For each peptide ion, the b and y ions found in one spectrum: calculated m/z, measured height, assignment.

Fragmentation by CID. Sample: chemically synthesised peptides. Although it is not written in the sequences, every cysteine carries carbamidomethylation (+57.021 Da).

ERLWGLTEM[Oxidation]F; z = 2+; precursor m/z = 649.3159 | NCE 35
286.151:9.1 b2
313.122:47.7 y2
378.214:12.6 b6²⁺
399.235:16.2 b3
442.164:15.6 y3
493.259:8.9 b8²⁺
543.212:86.4 y4
566.776:97.3 b9²⁺
585.314:45.5 b4
642.336:8.1 b5
656.296:2.2 y5
713.317:34.4 y6
755.420:100.0 b6
856.468:24.2 b7
899.397:14.7 y7
985.510:32.3 b8
1012.481:9.7 y8
1132.546:8.0 b9
1168.582:0.6 y9

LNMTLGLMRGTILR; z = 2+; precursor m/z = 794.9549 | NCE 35
228.134:8.1 b2
288.203:7.9 y2
359.175:8.0 b3
401.287:7.4 y3
460.222:21.2 b4
480.295:13.6 y8²⁺
502.335:14.3 y4
544.291:4.4 b10²⁺
559.356:100.0 y5
565.347:23.8 y10²⁺
573.307:11.4 b5
615.871:16.7 y11²⁺
630.328:84.9 b6
651.357:9.8 b12²⁺
681.391:35.3 y12²⁺
707.899:14.8 b13²⁺
715.457:17.5 y6
738.413:80.5 y13²⁺
743.412:27.5 b7
846.498:8.2 y7
874.453:3.6 b8
959.582:3.3 y8
1016.603:15.1 y9
1030.554:30.6 b9
1087.575:11.6 b10
1129.687:4.6 y10
1188.623:16.4 b11
1230.735:8.5 y11
1301.707:37.1 b12
1361.776:2.1 y12
1414.791:97.3 b13

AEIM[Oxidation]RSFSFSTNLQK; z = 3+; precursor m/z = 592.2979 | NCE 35
201.087:8.7 b2
251.653:1.8 y4²⁺
275.171:4.5 y2
302.177:2.6 y5²⁺
309.157:0.9 b5²⁺
314.171:4.4 b3
388.255:4.9 y3
419.227:11.9 y7²⁺
426.208:24.0 b7²⁺
461.206:8.9 b4
462.743:10.3 y8²⁺
469.724:27.6 b8²⁺
502.298:20.2 y4
536.277:6.6 y9²⁺
543.258:29.2 b9²⁺
579.793:92.3 y10²⁺
586.774:9.4 b10²⁺
603.346:24.8 y5
617.308:7.1 b5
637.298:7.1 b11²⁺
657.844:12.5 y11²⁺
690.378:57.7 y6
694.319:29.7 b12²⁺
704.340:12.2 b6
731.361:33.8 y12²⁺
750.861:20.3 b13²⁺
787.903:100.0 y13²⁺
814.891:24.7 b14²⁺
837.446:32.8 y7
851.408:15.9 b7
852.425:12.1 y14²⁺
924.479:32.4 y8
938.440:13.0 b8
1071.547:1.1 y9
1085.508:4.2 b9
1172.541:0.2 b10

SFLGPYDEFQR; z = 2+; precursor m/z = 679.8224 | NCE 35
235.108:15.2 b2
303.178:5.9 y2
347.661:0.4 y5²⁺
348.192:12.5 b3
405.213:10.6 b4
429.193:0.3 y6²⁺
450.246:3.7 y3
477.719:14.6 y7²⁺
502.266:0.3 b5
506.230:14.9 y8²⁺
562.772:100.0 y9²⁺
579.289:6.2 y4
636.306:2.5 y10²⁺
665.329:2.6 b6
694.315:7.1 y5
780.356:2.1 b7
857.379:2.5 y6
909.399:2.1 b8
954.432:50.4 y7
1011.453:87.5 y8
1056.467:1.5 b9
1124.537:11.9 y9
1184.526:3.9 b10
1271.605:0.1 y10

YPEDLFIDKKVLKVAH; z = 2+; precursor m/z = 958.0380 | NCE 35
326.182:4.6 y3
390.166:2.0 b3
454.277:5.4 y4
461.813:0.3 y8²⁺
505.193:8.6 b4
519.327:0.4 y9²⁺
561.279:0.1 b9²⁺
567.361:6.0 y5
575.869:0.8 y10²⁺
618.277:5.5 b5
625.327:0.4 b10²⁺
649.403:1.7 y11²⁺
666.430:5.8 y6
674.861:1.0 b11²⁺
705.945:13.1 y12²⁺
731.403:4.4 b12²⁺
763.459:18.1 y13²⁺
765.345:8.8 b6
794.525:10.0 y7
795.451:11.7 b13²⁺
827.980:8.8 y14²⁺
844.985:27.8 b14²⁺
876.506:13.4 y15²⁺
878.429:8.0 b7
880.503:100.0 b15²⁺
922.620:40.0 y8
993.456:31.0 b8
1037.647:16.7 y9
1121.551:7.1 b9
1150.731:12.5 y10
1249.646:6.8 b10
1297.799:12.5 y11
1348.715:8.9 b11
1410.883:8.7 y12
1461.799:12.1 b12
1525.910:3.5 y13
1589.894:8.8 b13
1654.953:1.3 y14
1688.962:14.5 b14
1752.005:0.1 y15
1759.999:13.4 b15

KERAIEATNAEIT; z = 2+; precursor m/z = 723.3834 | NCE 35
233.150:1.1 y2
258.145:0.5 b2
362.192:0.4 y3
364.208:0.1 b6²⁺
414.246:1.2 b3
433.229:0.5 y4
450.251:0.9 b8²⁺
485.283:1.3 b4
507.272:3.2 b9²⁺
542.791:9.2 b10²⁺
547.272:0.7 y5
594.815:0.3 y11²⁺
598.367:27.4 b5
607.312:90.9 b11²⁺
648.320:1.4 y6
659.336:1.2 y12²⁺
663.854:100.0 b12²⁺
727.410:5.6 b6
798.447:9.0 b7
848.400:1.2 y8
899.495:5.3 b8
961.484:0.2 y9
1013.537:5.7 b9
1032.521:0.2 y10
1084.575:6.2 b10
1188.622:3.3 y11
1213.617:10.2 b11
1317.664:2.8 y12
1326.701:0.4 b12

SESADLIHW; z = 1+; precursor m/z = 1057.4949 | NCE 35
304.114:0.3 b3
342.156:37.1 y2
375.151:0.2 b4
455.240:11.6 y3
490.178:3.5 b5
568.324:11.9 y4
603.262:8.7 b6
683.351:4.3 y5
716.346:10.6 b7
754.388:3.3 y6
841.420:17.8 y7
853.405:100.0 b8
970.463:1.1 y8

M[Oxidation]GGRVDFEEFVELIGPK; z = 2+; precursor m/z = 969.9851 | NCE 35
301.187:39.8 y3
414.271:24.3 y4
418.187:5.5 b4
454.700:2.2 b8²⁺
516.292:0.7 y9²⁺
517.255:2.8 b5
519.221:16.8 b9²⁺
527.355:40.4 y5
592.756:26.3 b10²⁺
632.282:53.5 b6
642.290:14.5 b11²⁺
654.348:1.4 y11²⁺
656.398:23.8 y6
706.811:21.8 b12²⁺
711.861:1.4 y12²⁺
755.466:9.4 y7
761.395:4.0 y13²⁺
763.353:11.6 b13²⁺
779.350:7.8 b7
839.446:8.3 y14²⁺
848.406:2.8 b15²⁺
867.957:12.3 y15²⁺
896.467:14.6 y16²⁺
896.932:14.6 b16²⁺
902.535:32.6 y8
908.393:25.0 b8
1031.577:27.7 y9
1037.436:38.4 b9
1160.620:14.0 y10
1184.504:23.7 b10
1283.573:23.0 b11
1307.688:100.0 y11
1412.615:44.4 b12
1422.715:17.0 y12
1521.784:13.5 y13
1525.699:38.4 b13
1638.783:75.4 b14
1677.885:1.9 y14
1695.805:45.7 b15
1734.906:0.1 y15
1791.928:1.0 y16
1792.857:0.9 b16

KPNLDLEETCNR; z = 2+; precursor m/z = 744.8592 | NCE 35
226.155:7.1 b2
289.162:1.9 y2
340.198:3.2 b3
341.200:2.3 b6²⁺
405.721:1.6 b7²⁺
449.193:9.7 y3
453.282:9.6 b4
461.208:1.8 y7²⁺
470.243:2.8 b8²⁺
520.767:1.5 b9²⁺
550.240:51.5 y4
568.309:35.9 b5
600.782:2.3 b10²⁺
632.285:2.4 y10²⁺
679.283:64.4 y5
680.812:77.1 y11²⁺
681.393:11.2 b6
808.325:47.2 y6
810.436:20.6 b7
921.409:100.0 y7
939.478:18.6 b8
1036.436:71.5 y8
1040.526:5.1 b9
1149.521:57.4 y9
1200.557:2.1 b10
1263.563:56.5 y10
1314.599:10.5 b11
1360.616:48.2 y11

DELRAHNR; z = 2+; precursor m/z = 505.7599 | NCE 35
175.119:6.0 y1
245.077:5.6 b2
249.133:0.5 y4²⁺
289.162:3.0 y2
293.153:0.2 b5²⁺
327.183:1.5 y5²⁺
358.161:1.3 b3
383.725:100.0 y6²⁺
418.704:5.0 b7²⁺
426.221:3.9 y3
448.246:85.8 y7²⁺
497.258:65.0 y4
514.262:1.8 b4
585.299:1.7 b5
653.359:0.7 y5
722.358:5.0 b6
766.443:0.6 y6
836.401:6.8 b7
895.486:0.1 y7

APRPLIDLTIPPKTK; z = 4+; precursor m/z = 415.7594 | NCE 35
126.090:0.2 y3³⁺
147.113:2.6 y1
158.441:1.6 y4³⁺
163.103:0.1 b3²⁺
169.097:7.0 b2
228.487:2.1 y6³⁺
237.158:0.6 y4²⁺
248.160:0.8 y2
262.169:1.5 y7³⁺
268.171:6.2 b5²⁺
285.684:32.0 y5²⁺
299.864:5.2 y8³⁺
324.713:18.7 b6²⁺
325.198:18.7 b3
338.206:9.2 y9³⁺
342.226:7.3 y6²⁺
375.901:4.6 y10³⁺
376.255:9.1 y3
382.227:22.5 b7²⁺
392.750:21.0 y7²⁺
438.769:9.9 b8²⁺
445.946:2.8 y12³⁺
449.292:23.1 y8²⁺
471.626:2.3 b13³⁺
473.308:9.0 y4
489.293:14.6 b9²⁺
497.980:19.9 y13³⁺
505.308:10.7 b14³⁺
506.806:100.0 y9²⁺
530.331:28.4 y14³⁺
535.335:44.7 b5
545.835:2.1 b10²⁺
563.348:8.2 y10²⁺
570.361:37.3 y5
594.361:5.3 b11²⁺
642.887:0.2 b12²⁺
648.419:9.5 b6
668.416:0.5 y12²⁺
683.445:4.5 y6
746.466:0.9 y13²⁺
757.459:0.4 b14²⁺
763.446:4.4 b7
784.493:1.9 y7
876.530:0.4 b8
897.577:0.2 y8
977.578:0.8 b9
1012.604:0.2 y9

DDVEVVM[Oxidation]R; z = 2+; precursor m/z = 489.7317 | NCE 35
175.119:4.5 y1
231.061:12.8 b2
260.649:0.1 y4²⁺
322.154:18.6 y2
325.171:0.5 y5²⁺
330.130:31.7 b3
374.705:34.1 y6²⁺
421.223:63.2 y3
432.218:2.2 y7²⁺
459.172:31.0 b4
520.291:59.6 y4
558.241:35.0 b5
649.334:100.0 y5
657.309:10.8 b6
748.402:22.5 y6
804.344:6.8 b7
863.429:0.1 y7

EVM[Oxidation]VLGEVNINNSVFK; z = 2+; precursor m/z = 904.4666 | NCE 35
294.181:6.5 y2
376.154:4.3 b3
393.250:2.7 y3
475.222:6.6 b4
480.282:7.3 y4
582.306:0.5 y10²⁺
588.306:18.6 b5
594.325:7.3 y5
610.817:0.5 y11²⁺
645.328:6.7 b6
667.359:0.8 y12²⁺
708.367:33.3 y6
716.893:0.5 y13²⁺
774.370:13.9 b7
790.411:11.7 y14²⁺
821.452:11.3 y7
839.945:0.9 y15²⁺
873.439:30.4 b8
935.495:56.0 y8
987.482:4.4 b9
1034.563:32.3 y9
1100.566:18.4 b10
1163.605:16.6 y10
1214.609:3.3 b11
1220.627:100.0 y11
1328.651:5.3 b12
1333.711:22.5 y12
1415.683:3.3 b13
1432.779:5.5 y13
1514.752:7.3 b14
1579.815:0.4 y14
1661.820:3.9 b15
1678.883:0.1 y15

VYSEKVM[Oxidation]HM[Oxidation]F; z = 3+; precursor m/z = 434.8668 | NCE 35
166.086:1.1 y1
263.139:8.9 b2
304.158:0.1 b5²⁺
313.122:1.0 y2
348.646:0.5 y5²⁺
350.171:0.4 b3
353.692:0.2 b6²⁺
412.693:0.8 y6²⁺
427.210:0.3 b7²⁺
450.181:0.3 y3
477.215:1.2 y7²⁺
495.739:1.0 b8²⁺
520.731:100.0 y8²⁺
569.257:1.8 b9²⁺
597.216:0.4 y4
602.262:15.9 y9²⁺
607.309:0.3 b5
696.284:0.2 y5
706.377:0.1 b6
824.379:0.1 y6
853.412:0.1 b7
953.422:0.1 y7